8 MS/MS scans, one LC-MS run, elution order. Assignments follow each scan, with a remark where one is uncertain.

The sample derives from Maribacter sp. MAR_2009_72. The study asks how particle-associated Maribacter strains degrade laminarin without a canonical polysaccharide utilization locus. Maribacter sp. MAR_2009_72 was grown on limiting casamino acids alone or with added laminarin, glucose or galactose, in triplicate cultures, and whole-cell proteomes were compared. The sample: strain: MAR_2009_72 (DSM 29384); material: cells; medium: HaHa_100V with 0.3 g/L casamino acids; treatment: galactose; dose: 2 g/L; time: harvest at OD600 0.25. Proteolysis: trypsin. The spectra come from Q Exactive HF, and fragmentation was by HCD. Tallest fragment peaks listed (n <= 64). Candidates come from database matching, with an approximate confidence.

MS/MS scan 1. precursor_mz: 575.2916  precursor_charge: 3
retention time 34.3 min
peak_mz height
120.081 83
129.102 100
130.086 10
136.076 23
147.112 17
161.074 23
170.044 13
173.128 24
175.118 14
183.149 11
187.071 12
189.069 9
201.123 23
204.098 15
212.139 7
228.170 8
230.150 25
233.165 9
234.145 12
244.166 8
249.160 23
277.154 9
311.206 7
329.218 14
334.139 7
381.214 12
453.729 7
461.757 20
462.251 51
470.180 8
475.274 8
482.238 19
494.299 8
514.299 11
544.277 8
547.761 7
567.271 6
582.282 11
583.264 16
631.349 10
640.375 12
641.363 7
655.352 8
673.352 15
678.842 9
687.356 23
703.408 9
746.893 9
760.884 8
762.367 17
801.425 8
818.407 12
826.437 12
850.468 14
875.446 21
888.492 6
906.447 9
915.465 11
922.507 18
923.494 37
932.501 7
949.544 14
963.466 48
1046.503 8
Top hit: SK(me)VNAM(ox)MNTRPIFNA
Conf.: toss-up
Lower-ranked matches: SK(me)VNAMM(ox)NTRPIFNA (long shot)
These differ only in where the modification sits.
Precursor neutral mass: 1722.853 Da
Assigned peaks, taking the likeliest candidate: [(120.081, "immonium F"), (230.150, "b2"), (687.356, "b12(2+)"), (204.098, "y2"), (329.218, "b3"), (187.071, "y2-NH3"), (582.282, "b10(2+)"), (514.299, "b5"), (915.465, "y8-NH3"), (678.842, "b12-NH3(2+)"), (760.884, "b13(2+)"), (801.425, "y7-NH3"), (1046.503, "y9-NH3"), (544.277, "y5-NH3"), (334.139, "y3-NH3"), (932.501, "y8"), (311.206, "b3-H2O"), (212.139, "b2-H2O")]

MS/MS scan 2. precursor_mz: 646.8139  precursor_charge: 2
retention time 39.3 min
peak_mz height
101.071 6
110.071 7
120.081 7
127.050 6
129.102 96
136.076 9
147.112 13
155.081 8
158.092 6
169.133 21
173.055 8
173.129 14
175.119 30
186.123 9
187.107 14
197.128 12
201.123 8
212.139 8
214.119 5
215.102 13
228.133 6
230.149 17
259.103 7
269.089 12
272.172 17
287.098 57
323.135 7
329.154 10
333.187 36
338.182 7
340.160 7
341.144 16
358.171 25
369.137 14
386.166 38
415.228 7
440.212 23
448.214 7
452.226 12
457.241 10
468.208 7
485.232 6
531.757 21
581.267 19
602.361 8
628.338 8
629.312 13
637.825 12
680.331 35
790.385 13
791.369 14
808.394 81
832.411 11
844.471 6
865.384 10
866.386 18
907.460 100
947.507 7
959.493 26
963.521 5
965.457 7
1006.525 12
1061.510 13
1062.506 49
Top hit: N(deam)GNVVQVENYR
Conf.: near certain
Mods: deamidation on N1
Mass error: -1.9 ppm
Backbone bonds with an ion: 9 of 10
Precursor neutral mass: 1291.613 Da
Assigned peaks: [(907.460, "y7"), (808.394, "y6"), (287.098, "b3"), (386.166, "b4"), (680.331, "y5"), (175.119, "y1"), (358.171, "a4"), (581.267, "y4"), (791.369, "y6-NH3"), (369.137, "b4-NH3"), (790.385, "y6-H2O"), (269.089, "b3-H2O"), (452.226, "y3"), (1006.525, "y8"), (457.241, "a5"), (136.076, "immonium Y"), (186.123, "int NV-CO"), (173.055, "b2"), (259.103, "a3"), (468.208, "b5-NH3"), (338.182, "y2"), (101.071, "immonium Q"), (228.133, "int VQ"), (158.092, "y1-NH3"), (485.232, "b5"), (214.119, "int NV")]

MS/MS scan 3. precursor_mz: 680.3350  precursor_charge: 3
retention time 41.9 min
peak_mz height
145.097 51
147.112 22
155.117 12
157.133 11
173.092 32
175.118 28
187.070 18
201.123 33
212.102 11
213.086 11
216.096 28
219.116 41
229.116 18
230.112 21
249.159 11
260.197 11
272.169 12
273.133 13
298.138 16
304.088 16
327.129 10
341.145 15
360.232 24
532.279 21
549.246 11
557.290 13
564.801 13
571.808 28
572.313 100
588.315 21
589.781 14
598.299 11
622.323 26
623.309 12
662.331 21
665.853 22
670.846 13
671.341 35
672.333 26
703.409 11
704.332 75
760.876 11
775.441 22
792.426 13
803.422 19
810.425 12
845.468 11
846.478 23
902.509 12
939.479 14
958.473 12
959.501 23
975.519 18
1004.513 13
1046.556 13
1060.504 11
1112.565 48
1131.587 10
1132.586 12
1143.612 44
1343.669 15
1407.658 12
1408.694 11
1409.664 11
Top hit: TAGEGTLPDQGAM(ox)FIGDKGR via the M+2 peak
Conf.: near certain
Mods: oxidation on M13
Backbone bonds with an ion: 10 of 19
Precursor neutral mass: 2037.983 Da (M+2 peak)
Assigned peaks: [(704.332, "y13(2+)"), (145.097, "a2"), (173.092, "b2"), (175.118, "y1"), (672.333, "y13-CH4SO(2+)"), (360.232, "y3"), (532.279, "y5"), (230.112, "b3"), (341.145, "b4-H2O"), (1343.669, "y13-CH4SO"), (589.781, "y11-NH3(2+)"), (939.479, "y8"), (792.426, "y7"), (1132.586, "y11-CH4SO M+1"), (1407.658, "y13"), (760.876, "y14(2+)"), (598.299, "y11(2+)"), (212.102, "b3-H2O"), (1131.587, "y11-CH4SO")]

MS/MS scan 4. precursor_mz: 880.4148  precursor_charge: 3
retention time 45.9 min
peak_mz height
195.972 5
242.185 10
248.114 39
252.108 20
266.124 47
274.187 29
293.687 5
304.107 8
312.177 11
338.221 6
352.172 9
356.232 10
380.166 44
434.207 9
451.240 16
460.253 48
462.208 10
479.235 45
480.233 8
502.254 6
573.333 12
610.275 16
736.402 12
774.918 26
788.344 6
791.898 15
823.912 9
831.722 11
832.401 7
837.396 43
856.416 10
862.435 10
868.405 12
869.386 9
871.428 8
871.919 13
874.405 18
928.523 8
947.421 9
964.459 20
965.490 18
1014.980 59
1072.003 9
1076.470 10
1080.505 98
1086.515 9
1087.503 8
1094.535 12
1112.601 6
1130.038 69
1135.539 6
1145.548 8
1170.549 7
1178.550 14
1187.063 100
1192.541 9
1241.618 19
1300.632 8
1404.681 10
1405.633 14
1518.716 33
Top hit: GAHNVMTSEEYYGRDLIANNEVR via the M+1 peak
Conf.: very likely
Mods: none
Backbone bonds with an ion: 10 of 22
Precursor neutral mass: 2638.223 Da (M+1 peak)
Assigned peaks: [(1187.063, "y20(2+)"), (1080.505, "y18(2+)"), (1130.038, "y19(2+)"), (1014.980, "y17(2+)"), (266.124, "b3"), (479.235, "b5"), (380.166, "b4"), (837.396, "y21(3+)"), (248.114, "b3-H2O"), (274.187, "y2"), (252.108, "int HN"), (964.459, "y16(2+)"), (874.405, "parent-NH3(3+)"), (451.240, "a5"), (610.275, "b6"), (791.898, "y13(2+)"), (1178.550, "y20-NH3(2+)"), (462.208, "b5-NH3"), (856.416, "y14(2+)"), (352.172, "a4"), (1072.003, "y18-NH3(2+)"), (928.523, "y8")]

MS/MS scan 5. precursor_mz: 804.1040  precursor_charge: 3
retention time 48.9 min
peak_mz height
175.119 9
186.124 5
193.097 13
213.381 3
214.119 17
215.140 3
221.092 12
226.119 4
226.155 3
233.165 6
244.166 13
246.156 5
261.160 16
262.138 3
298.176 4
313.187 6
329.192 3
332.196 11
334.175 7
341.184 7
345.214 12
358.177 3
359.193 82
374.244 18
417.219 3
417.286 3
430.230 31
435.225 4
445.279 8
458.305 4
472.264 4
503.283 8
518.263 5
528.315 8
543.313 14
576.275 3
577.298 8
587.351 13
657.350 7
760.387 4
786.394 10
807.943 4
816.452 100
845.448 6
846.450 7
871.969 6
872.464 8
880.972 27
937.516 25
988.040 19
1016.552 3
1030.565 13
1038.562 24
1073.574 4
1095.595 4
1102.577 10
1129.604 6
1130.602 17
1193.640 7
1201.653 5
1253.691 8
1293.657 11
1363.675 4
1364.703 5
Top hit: GYLTTLEPGQRPQTIQSPIPGR via the M+1 peak
Conf.: very likely
Mods: none
Backbone bonds with an ion: 9 of 21
Precursor neutral mass: 2409.290 Da (M+1 peak)
Assigned peaks: [(816.452, "y15(2+)"), (430.230, "int TIQS"), (880.972, "y16(2+)"), (937.516, "y17(2+)"), (1038.562, "y19(2+)"), (988.040, "y18(2+)"), (193.097, "a2"), (221.092, "b2"), (175.119, "y1"), (872.464, "y16-NH3(2+)"), (657.350, "b12(2+)"), (334.175, "b3"), (871.969, "y16-H2O(2+)"), (518.263, "b5-H2O"), (760.387, "b7-H2O"), (435.225, "b4"), (807.943, "y15-NH3(2+)"), (298.176, "int SPI"), (329.192, "y3")]

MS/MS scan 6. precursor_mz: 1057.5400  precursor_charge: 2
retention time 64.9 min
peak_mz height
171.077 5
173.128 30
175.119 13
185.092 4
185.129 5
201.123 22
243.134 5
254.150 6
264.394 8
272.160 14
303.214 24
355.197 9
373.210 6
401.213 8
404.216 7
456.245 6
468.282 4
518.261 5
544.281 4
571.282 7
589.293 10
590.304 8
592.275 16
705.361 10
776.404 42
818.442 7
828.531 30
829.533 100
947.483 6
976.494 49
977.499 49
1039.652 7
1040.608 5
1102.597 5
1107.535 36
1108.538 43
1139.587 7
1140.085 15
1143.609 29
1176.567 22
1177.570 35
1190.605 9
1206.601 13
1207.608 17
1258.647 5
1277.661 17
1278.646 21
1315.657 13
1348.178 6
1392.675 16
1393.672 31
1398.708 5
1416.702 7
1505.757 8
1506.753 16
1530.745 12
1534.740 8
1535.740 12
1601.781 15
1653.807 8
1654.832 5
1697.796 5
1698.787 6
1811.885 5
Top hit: LASTSFIDAVMPSTTQESVK via the M+2 peak
Conf.: near certain
Mods: none
Backbone bonds with an ion: 10 of 19
Precursor neutral mass: 2113.065 Da (M+2 peak)
Assigned peaks: [(977.499, "y9 M+1"), (976.494, "y9"), (1108.538, "y10 M+1"), (1107.535, "y10"), (1393.672, "y13 M+1"), (1207.608, "y11 M+1"), (1277.661, "y12"), (1392.675, "y13"), (1506.753, "y14 M+1"), (272.160, "b3"), (1206.601, "y11"), (589.293, "b6-H2O"), (355.197, "b4-H2O"), (590.304, "y5"), (1505.757, "y14"), (254.150, "b3-H2O"), (373.210, "b4"), (185.129, "b2")]

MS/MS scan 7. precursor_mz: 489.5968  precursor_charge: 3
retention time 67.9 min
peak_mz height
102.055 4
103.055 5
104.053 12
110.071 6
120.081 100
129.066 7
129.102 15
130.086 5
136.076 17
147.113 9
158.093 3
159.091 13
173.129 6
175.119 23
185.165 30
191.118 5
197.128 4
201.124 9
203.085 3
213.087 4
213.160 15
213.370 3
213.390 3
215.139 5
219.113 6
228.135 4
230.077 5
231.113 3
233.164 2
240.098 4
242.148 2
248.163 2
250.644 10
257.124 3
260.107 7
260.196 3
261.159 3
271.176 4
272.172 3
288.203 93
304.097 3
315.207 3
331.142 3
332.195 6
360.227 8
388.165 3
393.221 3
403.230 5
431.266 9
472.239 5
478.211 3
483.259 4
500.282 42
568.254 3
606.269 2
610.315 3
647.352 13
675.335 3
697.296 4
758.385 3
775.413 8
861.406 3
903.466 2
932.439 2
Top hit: VLFAMQQFPDIR via the M+2 peak
Conf.: near certain
Mods: none
Backbone bonds with an ion: 10 of 11
Precursor neutral mass: 1465.769 Da (M+2 peak)
Assigned peaks: [(120.081, "immonium F"), (288.203, "y2"), (500.282, "y4"), (185.165, "a2"), (175.119, "y1"), (213.160, "b2"), (647.352, "y5"), (104.053, "immonium M"), (250.644, "y4(2+)"), (431.266, "b4"), (775.413, "y6"), (360.227, "b3"), (260.107, "int MQ"), (219.113, "int FA"), (332.195, "int LFA"), (191.118, "int FA-CO"), (403.230, "y3"), (483.259, "parent-NH3(3+)"), (213.087, "int PD"), (271.176, "y2-NH3"), (158.093, "y1-NH3"), (261.159, "int LF"), (331.142, "int AMQ"), (257.124, "int QQ"), (758.385, "y6-NH3"), (478.211, "int FAMQ"), (203.085, "int AM"), (388.165, "int MQQ"), (233.164, "int LF-CO"), (903.466, "y7")]

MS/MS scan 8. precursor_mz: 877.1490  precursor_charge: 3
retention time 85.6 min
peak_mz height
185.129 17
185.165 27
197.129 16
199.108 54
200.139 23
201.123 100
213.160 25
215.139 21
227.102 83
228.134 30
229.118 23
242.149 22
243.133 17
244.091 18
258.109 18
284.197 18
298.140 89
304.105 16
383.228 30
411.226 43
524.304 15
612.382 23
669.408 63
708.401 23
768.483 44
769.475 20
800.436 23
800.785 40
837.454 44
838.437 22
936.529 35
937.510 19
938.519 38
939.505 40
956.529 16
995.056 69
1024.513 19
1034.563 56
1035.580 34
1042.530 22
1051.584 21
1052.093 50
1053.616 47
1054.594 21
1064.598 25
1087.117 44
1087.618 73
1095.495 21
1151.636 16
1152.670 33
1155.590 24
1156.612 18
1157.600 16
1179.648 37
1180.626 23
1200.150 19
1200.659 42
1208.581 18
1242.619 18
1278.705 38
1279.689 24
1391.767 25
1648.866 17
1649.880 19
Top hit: DIPEAIINIQEIVDKVETFTLAR via the M+2 peak
Conf.: near certain
Mods: none
Backbone bonds with an ion: 14 of 22
Precursor neutral mass: 2628.425 Da (M+2 peak)
Assigned peaks: [(201.123, "a2"), (298.140, "int PEA"), (1087.618, "y19(2+) M+1"), (995.056, "y17(2+)"), (1052.093, "y18(2+) M+1"), (1087.117, "y19(2+)"), (837.454, "y7"), (411.226, "int IPEA"), (1200.659, "y21(2+) M+1"), (938.519, "y16(2+)"), (1278.705, "y11"), (1179.648, "y10"), (936.529, "y8"), (1064.598, "y9"), (1391.767, "y12"), (229.118, "b2"), (708.401, "y6"), (1051.584, "y18(2+)"), (1200.150, "y21(2+)"), (1649.880, "y14 M+1"), (1648.866, "y14"), (1151.636, "y20(2+)"), (524.304, "y9-NH3(2+)")]